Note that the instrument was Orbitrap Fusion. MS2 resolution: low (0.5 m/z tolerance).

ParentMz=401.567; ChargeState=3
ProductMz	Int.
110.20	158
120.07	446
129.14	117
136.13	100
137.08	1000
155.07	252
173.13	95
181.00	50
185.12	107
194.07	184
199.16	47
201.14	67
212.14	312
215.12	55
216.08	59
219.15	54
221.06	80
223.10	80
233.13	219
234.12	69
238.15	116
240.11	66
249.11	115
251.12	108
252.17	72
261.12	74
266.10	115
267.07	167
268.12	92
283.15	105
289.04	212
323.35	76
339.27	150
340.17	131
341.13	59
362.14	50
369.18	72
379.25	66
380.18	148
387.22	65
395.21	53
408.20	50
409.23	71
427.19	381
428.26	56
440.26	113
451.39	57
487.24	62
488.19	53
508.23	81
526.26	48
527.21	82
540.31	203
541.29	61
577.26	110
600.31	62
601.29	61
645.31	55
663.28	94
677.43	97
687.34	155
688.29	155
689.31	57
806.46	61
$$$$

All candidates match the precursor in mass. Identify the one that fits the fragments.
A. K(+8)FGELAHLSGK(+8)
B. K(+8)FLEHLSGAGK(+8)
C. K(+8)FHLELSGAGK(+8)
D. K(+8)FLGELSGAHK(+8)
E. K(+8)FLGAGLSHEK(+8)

K(+8)FLEHLSGAGK(+8), choice B. How many b and y ions match? 3 for A, 12 for B, 8 for C, 3 for D and 5 for E.

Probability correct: 99%
Annotation:
155.07 y1
212.14 y2
283.15 y3
340.17 y4
427.19 y5
540.31 y6
677.43 y7
339.27 y7^2+
806.46 y8
199.16 b3^2+
526.26 b4
663.28 b5
137.08 y1-H2O
194.07 y2-H2O
409.23 y5-H2O
379.25 b3-H2O
508.23 b4-H2O
645.31 b5-H2O
487.24 b9-H2O^2+
369.18 a3
266.10 b2-H2O or y3-NH3
120.07 F immonium
428.26 y5 iso1
541.29 y6 iso1